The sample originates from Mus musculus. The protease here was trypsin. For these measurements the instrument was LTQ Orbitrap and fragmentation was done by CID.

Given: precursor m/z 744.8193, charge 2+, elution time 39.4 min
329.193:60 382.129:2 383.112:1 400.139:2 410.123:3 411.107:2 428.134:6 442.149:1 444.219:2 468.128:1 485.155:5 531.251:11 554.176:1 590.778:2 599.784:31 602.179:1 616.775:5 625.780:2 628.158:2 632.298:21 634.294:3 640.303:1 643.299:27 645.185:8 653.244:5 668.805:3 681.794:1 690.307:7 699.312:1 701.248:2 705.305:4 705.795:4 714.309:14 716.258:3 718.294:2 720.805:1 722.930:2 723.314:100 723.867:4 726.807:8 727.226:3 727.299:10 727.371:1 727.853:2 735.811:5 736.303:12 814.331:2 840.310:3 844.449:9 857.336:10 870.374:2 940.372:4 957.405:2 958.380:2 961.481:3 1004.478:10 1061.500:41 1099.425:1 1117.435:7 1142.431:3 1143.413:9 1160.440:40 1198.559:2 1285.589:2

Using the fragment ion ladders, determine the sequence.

The precursor's neutral mass is 1487.624 Da, given m/z 744.8193 and charge 2+.

With water plus a proton (19.018) as the starting point, the y ladder from the C-terminus reads:
y? 329.193: +310.175 = residues not identified by this step
y? 444.219: +115.026 = D
y? 531.251: +87.032 = S
y? 632.298: +101.047 = T
y? 844.449: +212.151 = a gap consistent with L/I + V
y? 1004.478: +160.029 = C(+57.02)
y? 1061.500: +57.022 = G
y? 1198.559: +137.059 = H
y? 1285.589: +87.030 = S
Whole peptide (MH+) minus the last y ion: 203.04 = C(+57.02) with the terminal +43.01

b ladder from the N-terminus, baseline proton = 1.007:
b? 428.134: +427.127 = residues not identified by this step
b? 485.155: +57.021 = G
b? 645.185: +160.030 = C(+57.02)
b? 857.336: +212.151 = a gap consistent with L/I + V
b? 958.380: +101.044 = T
b? 1160.440: +202.060 = a gap consistent with A + M, or D + S
The last b ion falls 310.18 short of MH+ minus water, which corresponds to residues not identified by this step

Together the steps give [Carbamyl]-C[Carbamidomethyl]SHGC[Carbamidomethyl][212.151 Da]TSD[310.175 Da], with each open stretch written as its mass.

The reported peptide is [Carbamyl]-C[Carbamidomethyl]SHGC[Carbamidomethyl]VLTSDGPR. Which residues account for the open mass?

VL accounts for the 212.151 gap (calc. 212.152).
GPR accounts for the 310.175 gap (calc. 310.175).
Whole peptide: calculated 1487.625 Da, measured 1487.624.

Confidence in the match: 90%
Assigned peaks: 329.193: y3+; 444.219: y4+; 531.251: y5+; 632.298: y6+; 844.449: y8+; 1004.478: y9+; 1061.500: y10+; 1198.559: y11+; 599.784: y11++; 1285.589: y12+; 643.299: y12++; 428.134: b3+; 485.155: b4+; 645.185: b5+; 857.336: b7+; 958.380: b8+; 1160.440: b10+; 727.371: y7-H2O+; 590.778: y11-H2O++; 634.294: y12-H2O++; 410.123: b3-H2O+; 940.372: b8-H2O+; 1142.431: b10-H2O+; 400.139: a3+; 735.811: p-H2O++; 736.303: p-NH3++; 442.149: internal-SHGC[Carbamidomethyl]